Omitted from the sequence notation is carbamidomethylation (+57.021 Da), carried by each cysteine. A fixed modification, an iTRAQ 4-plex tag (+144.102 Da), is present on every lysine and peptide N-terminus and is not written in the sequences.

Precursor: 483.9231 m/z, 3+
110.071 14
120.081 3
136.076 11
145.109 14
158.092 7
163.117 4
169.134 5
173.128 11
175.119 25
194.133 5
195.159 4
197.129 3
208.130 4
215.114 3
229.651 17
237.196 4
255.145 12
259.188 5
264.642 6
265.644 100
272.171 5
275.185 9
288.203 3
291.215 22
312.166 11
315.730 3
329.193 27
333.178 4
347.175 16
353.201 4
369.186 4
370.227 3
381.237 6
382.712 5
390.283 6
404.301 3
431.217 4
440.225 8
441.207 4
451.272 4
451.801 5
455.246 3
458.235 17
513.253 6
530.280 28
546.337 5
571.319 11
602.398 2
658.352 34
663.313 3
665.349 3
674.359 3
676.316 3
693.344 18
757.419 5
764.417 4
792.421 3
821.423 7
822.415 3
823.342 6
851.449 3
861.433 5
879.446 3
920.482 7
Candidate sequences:
  RNDYVSLEGPR: very high
Mods: only the fixed ones
Formula: C59[13C]3H100N19[15N]O20
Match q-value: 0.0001
From protein: Tektin bundle-interacting protein 1 (Tektip1, A6H6Q4)
Location: 28-38
Protein's organism: Mus musculus
Cleavage: one end was not made by the enzyme
Order not shown by the fragments: R1-N2
Ion assignments:
imm(Y) 136.08
intact tag 145.11
y1-17 158.09
y1 175.12
b2(2+) 208.13
y2-17 255.15
b3(2+) 265.64
y2 272.17
y3-17 312.17
y3 329.19
b4(2+) 347.18
b6-18(2+) 431.22
b6(2+) 440.23
y4-17 441.21
y4 458.24
b3-17 513.25
b3 530.28
y5 571.32
y6 658.35
a4 665.35
b4-17 676.32
b4 693.34
y7 757.42
a6 851.45
b6-18 861.43
b6 879.45
y8 920.48

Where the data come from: Species sampled: Mus musculus. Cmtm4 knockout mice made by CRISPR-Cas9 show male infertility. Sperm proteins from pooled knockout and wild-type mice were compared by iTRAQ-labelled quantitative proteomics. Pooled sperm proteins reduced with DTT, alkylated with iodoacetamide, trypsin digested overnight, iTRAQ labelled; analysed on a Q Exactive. The sample: material: sperm; itraq mix: Cmtm4 knockout and wild type. Cleavage enzyme: trypsin. Instrument: Q Exactive.